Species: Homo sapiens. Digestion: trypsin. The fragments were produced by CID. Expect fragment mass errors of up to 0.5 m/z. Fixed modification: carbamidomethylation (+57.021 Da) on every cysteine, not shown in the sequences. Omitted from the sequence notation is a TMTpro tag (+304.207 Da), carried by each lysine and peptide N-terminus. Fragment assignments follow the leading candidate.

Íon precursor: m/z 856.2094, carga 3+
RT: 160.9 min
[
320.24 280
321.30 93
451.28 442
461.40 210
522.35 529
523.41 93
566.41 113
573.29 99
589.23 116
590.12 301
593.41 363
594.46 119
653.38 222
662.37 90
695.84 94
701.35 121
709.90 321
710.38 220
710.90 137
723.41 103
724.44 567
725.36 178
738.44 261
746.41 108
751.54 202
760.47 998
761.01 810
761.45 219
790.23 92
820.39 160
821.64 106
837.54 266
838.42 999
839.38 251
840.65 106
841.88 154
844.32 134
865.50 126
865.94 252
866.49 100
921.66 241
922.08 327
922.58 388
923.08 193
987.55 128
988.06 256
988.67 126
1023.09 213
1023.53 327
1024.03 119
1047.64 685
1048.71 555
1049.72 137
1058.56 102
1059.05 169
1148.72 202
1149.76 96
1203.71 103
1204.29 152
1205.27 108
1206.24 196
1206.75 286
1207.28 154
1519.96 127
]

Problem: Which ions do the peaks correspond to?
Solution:
451.28  y1 +K
522.35  y2 +A
593.41  y3 +A
724.44  y4 +M
837.54  y5 +I
1047.64  y7 +PL
1148.72  y8 +T
921.66  b3 +LAK
653.38  b7++
709.90  b8++ +L
1519.96  b9 +T
760.47  b9++
865.50  b11++ +PL
922.58  b12++ +I
988.06  b13++ +M
1023.53  b14++ +A
1058.56  b15++ +A
751.54  b9-H2O++
461.40  b3++ or a2
566.41  b5++ or y8-NH3++
523.41  y2 isotope
594.46  y3 isotope
725.36  y4 isotope
1048.71  y7 isotope
1149.76  y8 isotope

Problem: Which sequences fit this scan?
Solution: LAKPLSSLTPLIMAAK [0.99]

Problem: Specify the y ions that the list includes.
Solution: y1, y2, y3, y4, y5, y7 and y8.

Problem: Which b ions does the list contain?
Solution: b3, b7, b8, b9, b11, b12, b13, b14 and b15.

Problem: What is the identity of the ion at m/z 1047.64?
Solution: The peak at m/z 1047.64 belongs to y7, i.e. the last 7 residues (PLIMAAK), charge 1+.